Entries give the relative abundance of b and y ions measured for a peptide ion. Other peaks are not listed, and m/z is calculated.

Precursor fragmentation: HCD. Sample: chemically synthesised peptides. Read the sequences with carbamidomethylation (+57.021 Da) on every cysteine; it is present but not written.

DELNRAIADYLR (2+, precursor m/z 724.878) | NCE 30
- 175.119 , 27 (y1)
- 451.266 , 91 (y3)
- 602.844 , 36 (y10++)
- 637.330 , 9 (y5)
- 667.365 , 100 (y11++)
- 821.452 , 18 (y7)
- 883.463 , 9 (b8)
- 998.490 , 82 (b9)
- 1161.553 , 9 (b10)
- 1274.638 , 9 (b11)

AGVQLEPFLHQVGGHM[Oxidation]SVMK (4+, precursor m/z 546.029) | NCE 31
- 129.066 , 7 (b2)
- 147.113 , 9 (y1)
- 228.134 , 31 (b3)
- 356.193 , 7 (b4)
- 374.678 , 4 (y6++)
- 409.530 , 5 (y11+++)
- 431.699 , 5 (y8++)
- 447.225 , 4 (y12+++)
- 469.277 , 4 (b5)
- 481.233 , 5 (y9++)
- 496.248 , 6 (y13+++)
- 524.276 , 1 (b15+++)
- 528.599 , 100 (y14+++)
- 545.263 , 6 (y10++)
- 571.613 , 1 (y15+++)
- 598.320 , 3 (b6)
- 609.308 , 5 (y16+++)
- 611.289 , 10 (y5)
- 613.792 , 23 (y11++)
- 651.994 , 2 (y17+++)
- 670.334 , 14 (y12++)
- 743.868 , 10 (y13++)
- 748.348 , 1 (y6)
- 792.395 , 64 (y14++)
- 805.370 , 2 (y7)
- 856.916 , 6 (y15++)
- 862.391 , 11 (y8)
- 913.458 , 5 (y16++)
- 961.459 , 7 (y9)
- 1089.518 , 5 (y10)
- 1226.577 , 2 (y11)

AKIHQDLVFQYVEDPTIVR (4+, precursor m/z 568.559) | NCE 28
- 175.119 , 5 (y1)
- 274.187 , 8 (y2)
- 293.190 , 36 (y5++)
- 347.188 , 2 (b6++)
- 350.703 , 4 (y6++)
- 387.271 , 10 (y3)
- 394.221 , 2 (b10+++)
- 403.730 , 5 (b7++)
- 450.282 , 2 (b4)
- 453.264 , 17 (b8++)
- 488.319 , 14 (y4)
- 526.798 , 21 (b9++)
- 585.372 , 97 (y5)
- 590.827 , 100 (b10++)
- 672.359 , 62 (b11++)
- 693.368 , 2 (b6)
- 700.399 , 29 (y6)
- 721.893 , 9 (b12++)
- 786.414 , 2 (b13++)
- 806.452 , 4 (b7)
- 829.441 , 63 (y7)
- 843.928 , 4 (b14++)
- 905.520 , 17 (b8)
- 928.510 , 9 (y8)
- 1052.589 , 7 (b9)
- 1091.573 , 3 (y9)
- 1180.647 , 9 (b10)

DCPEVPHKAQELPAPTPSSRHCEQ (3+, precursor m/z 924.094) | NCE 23
- 276.065 , 67 (b2)
- 500.717 , 33 (y8++)
- 502.160 , 33 (b4)
- 599.767 , 83 (y10++)
- 601.229 , 33 (b5)
- 683.812 , 100 (y12++)
- 702.832 , 33 (b12++)
- 786.877 , 50 (b14++)
- 1000.427 , 33 (y8)
- 1085.526 , 100 (y19++)
- 1198.527 , 50 (y10)
- 1248.108 , 33 (y22++)
- 1366.617 , 33 (y12)

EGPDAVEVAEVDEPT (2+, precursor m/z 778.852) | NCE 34
- 120.066 , 6 (y1)
- 187.071 , 3 (b2)
- 217.118 , 100 (y2)
- 284.124 , 8 (b3)
- 399.151 , 2 (b4)
- 470.188 , 5 (b5)
- 569.257 , 8 (b6)
- 698.299 , 6 (b7)
- 797.368 , 6 (b8)
- 868.405 , 3 (b9)
- 997.447 , 2 (b10)